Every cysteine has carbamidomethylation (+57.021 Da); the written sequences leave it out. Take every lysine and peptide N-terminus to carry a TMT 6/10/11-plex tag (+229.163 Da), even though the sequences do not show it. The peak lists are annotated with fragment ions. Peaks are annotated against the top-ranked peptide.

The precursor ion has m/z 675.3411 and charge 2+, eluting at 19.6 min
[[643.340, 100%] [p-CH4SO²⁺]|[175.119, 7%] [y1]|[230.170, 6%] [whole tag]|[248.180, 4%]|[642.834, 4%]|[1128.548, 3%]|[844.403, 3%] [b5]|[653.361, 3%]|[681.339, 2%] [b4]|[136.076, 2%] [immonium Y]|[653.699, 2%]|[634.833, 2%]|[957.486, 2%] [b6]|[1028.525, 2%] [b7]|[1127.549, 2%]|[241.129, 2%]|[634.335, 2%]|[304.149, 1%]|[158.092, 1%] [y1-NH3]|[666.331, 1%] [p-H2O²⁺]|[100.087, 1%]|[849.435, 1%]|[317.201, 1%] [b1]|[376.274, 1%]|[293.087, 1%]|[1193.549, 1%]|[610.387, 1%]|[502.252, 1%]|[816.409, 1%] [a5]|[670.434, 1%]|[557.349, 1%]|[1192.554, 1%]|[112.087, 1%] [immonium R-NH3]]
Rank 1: SSNYYLAM[Oxidation]R (high, 90%)
Molecular formula: C56[13C]4H93N14[15N]O18S; Calculated monoisotopic mass: 1348.6648 Da; Precursor error: +2.1 ppm; Share of listed intensity explained: 79%; Bonds covered: 6 of 8; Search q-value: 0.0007; Source protein: Uncharacterized protein (E8L03_08700, A0ABX6NEH1); Taxon: Oceanidesulfovibrio marinus; Precursor neutral mass: 1348.668 Da; Stretches of unproven order: S2-Y4

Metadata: Taxon: Oceanidesulfovibrio marinus. Experimental condition: run type: fraction series; strain: CS1; material: cells. Proteolysis: trypsin. Tandem mass spectra were obtained on Q Exactive Plus by means of HCD fragmentation.